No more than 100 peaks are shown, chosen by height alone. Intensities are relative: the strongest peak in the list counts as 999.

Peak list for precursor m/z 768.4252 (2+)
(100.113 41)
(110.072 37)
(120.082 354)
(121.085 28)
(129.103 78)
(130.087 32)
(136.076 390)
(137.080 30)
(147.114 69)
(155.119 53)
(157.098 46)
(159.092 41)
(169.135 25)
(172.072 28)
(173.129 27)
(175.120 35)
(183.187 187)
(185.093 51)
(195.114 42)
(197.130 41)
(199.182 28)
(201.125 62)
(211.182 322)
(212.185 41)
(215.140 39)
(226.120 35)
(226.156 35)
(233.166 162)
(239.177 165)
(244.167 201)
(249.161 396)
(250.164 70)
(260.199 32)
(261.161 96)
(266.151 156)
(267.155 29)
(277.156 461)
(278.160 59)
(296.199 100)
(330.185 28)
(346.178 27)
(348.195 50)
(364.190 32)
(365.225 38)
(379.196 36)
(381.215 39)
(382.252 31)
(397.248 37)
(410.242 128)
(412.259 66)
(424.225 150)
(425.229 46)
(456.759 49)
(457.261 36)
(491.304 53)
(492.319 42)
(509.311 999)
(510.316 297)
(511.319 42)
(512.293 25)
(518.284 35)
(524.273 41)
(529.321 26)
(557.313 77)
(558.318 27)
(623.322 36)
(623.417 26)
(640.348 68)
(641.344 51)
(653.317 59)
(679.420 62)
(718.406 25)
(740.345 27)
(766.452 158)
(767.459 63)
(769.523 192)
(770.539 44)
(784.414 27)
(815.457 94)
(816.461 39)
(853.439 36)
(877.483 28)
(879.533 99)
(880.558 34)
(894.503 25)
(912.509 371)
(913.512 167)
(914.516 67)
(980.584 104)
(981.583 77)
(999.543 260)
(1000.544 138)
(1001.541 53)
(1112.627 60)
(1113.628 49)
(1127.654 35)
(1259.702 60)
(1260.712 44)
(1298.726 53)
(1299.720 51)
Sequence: YLFISPPSIEELK, secure
Modified residues: none; Elemental formula: C74H114N14O21; From protein: Guanylate kinase (GUK1, A0A1D8PNS0); Residues: 121-133; Taxon: Candida albicans
Assigned peaks:
m/z 147.11: y1+
m/z 260.20: y2+
m/z 518.28: y4+
m/z 718.41: y6+
m/z 815.46: y7+
m/z 912.51: y8+
m/z 456.76: y8++
m/z 999.54: y9+
m/z 1112.63: y10+
m/z 1259.70: y11+
m/z 277.16: b2+
m/z 424.23: b3+
m/z 129.10: y1-H2O+
m/z 130.09: y1-NH3+
m/z 894.50: y8-H2O+
m/z 249.16: a2+
m/z 330.19: FIS-H2O internal
m/z 348.20: FIS internal
m/z 524.27: PPSIE internal
m/z 653.32: PPSIEE internal
m/z 120.08: immonium F
m/z 136.08: immonium Y
m/z 121.09: immonium F M+1
m/z 137.08: immonium Y M+1
m/z 250.16: a2+ M+1
m/z 278.16: b2+ M+1
m/z 425.23: b3+ M+1
m/z 457.26: y8++ M+1
m/z 816.46: y7+ M+1
m/z 913.51: y8+ M+1
m/z 914.52: y8+ M+2
m/z 1000.54: y9+ M+1
m/z 1001.54: y9+ M+2
m/z 1113.63: y10+ M+1
m/z 1260.71: y11+ M+1

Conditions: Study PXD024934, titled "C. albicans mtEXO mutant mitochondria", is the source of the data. Sample origin: Candida albicans. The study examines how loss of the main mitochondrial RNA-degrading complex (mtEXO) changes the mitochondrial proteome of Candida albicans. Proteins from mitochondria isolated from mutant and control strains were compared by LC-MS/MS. Digestion enzyme: trypsin. Spectra from LTQ Orbitrap Elite, fragmentation method HCD.